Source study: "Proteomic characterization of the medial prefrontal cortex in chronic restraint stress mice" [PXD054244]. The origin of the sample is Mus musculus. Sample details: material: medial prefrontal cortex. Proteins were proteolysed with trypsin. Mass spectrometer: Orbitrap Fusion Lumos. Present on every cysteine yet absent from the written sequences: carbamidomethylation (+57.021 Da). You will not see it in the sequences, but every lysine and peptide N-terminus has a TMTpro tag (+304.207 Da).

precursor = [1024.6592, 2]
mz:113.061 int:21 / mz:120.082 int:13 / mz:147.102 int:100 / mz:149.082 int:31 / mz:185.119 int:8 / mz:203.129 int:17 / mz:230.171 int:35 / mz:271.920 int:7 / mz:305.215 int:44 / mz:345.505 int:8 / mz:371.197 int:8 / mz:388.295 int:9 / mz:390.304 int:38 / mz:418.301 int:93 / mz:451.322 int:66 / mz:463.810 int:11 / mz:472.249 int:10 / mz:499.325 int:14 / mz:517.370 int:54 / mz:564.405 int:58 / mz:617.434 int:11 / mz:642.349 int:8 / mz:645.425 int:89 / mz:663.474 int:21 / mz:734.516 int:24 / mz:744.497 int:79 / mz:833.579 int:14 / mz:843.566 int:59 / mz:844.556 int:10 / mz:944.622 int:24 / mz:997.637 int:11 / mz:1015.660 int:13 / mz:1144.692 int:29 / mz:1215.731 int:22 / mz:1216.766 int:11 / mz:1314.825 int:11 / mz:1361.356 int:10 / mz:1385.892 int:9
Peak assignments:
ion	m/z
y1	451.322
y2	564.405
y3	663.474
y4	734.516
y5	833.579
b1	418.301
b2	517.370
b3	645.425
b4	744.497
b5	843.566
b6	944.622
b7	1015.660
b8	1144.692
b9	1215.731
y11-H2O	1385.892
b7-H2O	997.637
a1	390.304
a3	617.434
AEAV internal	371.197
intact tag	305.215
Rank 1: IVQVVTAEAVAVLK (prob. 99%)
Calculated monoisotopic mass: 2047.2902 Da; Explained intensity: 70%; Protein match: Microtubule-associated protein 2 (Map2, P20357); Location: 94-107; Observed mass: 2047.304 Da; Order taken from the database: none